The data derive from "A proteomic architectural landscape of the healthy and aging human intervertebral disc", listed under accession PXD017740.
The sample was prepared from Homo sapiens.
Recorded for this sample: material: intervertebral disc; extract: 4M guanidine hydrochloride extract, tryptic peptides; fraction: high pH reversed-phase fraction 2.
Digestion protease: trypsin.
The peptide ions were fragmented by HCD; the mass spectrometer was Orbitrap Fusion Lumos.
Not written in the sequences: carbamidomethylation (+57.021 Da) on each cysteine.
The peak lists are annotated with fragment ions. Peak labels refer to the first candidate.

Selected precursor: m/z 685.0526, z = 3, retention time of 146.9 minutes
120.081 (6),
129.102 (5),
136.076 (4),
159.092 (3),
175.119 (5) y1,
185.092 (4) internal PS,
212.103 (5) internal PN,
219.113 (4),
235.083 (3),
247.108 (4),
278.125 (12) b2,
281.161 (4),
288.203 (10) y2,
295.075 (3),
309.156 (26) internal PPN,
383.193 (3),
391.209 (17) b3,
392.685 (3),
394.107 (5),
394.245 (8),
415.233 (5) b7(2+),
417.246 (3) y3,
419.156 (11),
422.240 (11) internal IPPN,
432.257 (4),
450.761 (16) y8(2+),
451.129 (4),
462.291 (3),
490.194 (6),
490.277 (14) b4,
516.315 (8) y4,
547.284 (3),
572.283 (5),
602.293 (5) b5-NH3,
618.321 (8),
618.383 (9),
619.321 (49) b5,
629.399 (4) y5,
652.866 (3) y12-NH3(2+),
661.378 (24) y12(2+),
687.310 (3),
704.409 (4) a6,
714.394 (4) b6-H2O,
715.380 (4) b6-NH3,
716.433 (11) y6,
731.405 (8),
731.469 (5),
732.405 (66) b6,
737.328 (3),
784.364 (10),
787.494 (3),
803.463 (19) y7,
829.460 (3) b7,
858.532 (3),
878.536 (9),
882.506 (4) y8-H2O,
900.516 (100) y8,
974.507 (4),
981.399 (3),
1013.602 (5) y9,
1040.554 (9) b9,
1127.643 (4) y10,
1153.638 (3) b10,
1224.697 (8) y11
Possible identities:
1. [Delta:H(2)C(2)]-NHLVEIPPNLPSSLVELR (0.90)
PTMs: an acetaldehyde adduct on the N-terminus
Matched intensity: 74%
Bond coverage: 16 of 17
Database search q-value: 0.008
Protein's organism: Homo sapiens
Observed mass: 2052.136 Da